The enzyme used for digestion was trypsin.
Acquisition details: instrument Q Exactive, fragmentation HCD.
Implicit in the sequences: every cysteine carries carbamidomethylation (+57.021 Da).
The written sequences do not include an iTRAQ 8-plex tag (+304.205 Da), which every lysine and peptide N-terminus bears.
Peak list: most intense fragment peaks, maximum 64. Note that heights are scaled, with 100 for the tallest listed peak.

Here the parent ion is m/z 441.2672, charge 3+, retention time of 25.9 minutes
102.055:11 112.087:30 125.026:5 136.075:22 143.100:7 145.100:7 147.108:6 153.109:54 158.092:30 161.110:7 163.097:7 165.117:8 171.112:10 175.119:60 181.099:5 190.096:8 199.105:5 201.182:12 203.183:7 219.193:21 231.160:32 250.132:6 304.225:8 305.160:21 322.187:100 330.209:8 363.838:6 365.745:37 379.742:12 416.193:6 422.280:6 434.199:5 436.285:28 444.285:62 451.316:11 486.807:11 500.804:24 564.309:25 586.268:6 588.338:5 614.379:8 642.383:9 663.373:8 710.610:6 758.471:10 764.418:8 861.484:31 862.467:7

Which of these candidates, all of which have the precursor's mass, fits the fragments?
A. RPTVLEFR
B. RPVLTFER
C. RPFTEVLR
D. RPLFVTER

A; RPTVLEFR. Per candidate, the matched b and y ions number 12 for A, 5 for B, 4 for C and 4 for D.

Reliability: secure
Peak identities: E immonium (102.055), R-NH3 immonium (112.087), y1-NH3 (158.092), internal PT-CO (171.112), y1 (175.119), internal PT (199.105), b1(2+) (231.160), y2-NH3 (305.160), y2 (322.187), b3(2+) (330.209), b4(2+) (379.742), y3-NH3 (434.199), b5(2+) (436.285), b6(2+) (500.804), y4 (564.309), b3-NH3 (642.383), y5 (663.373), b4 (758.471), y6 (764.418), y7 (861.484)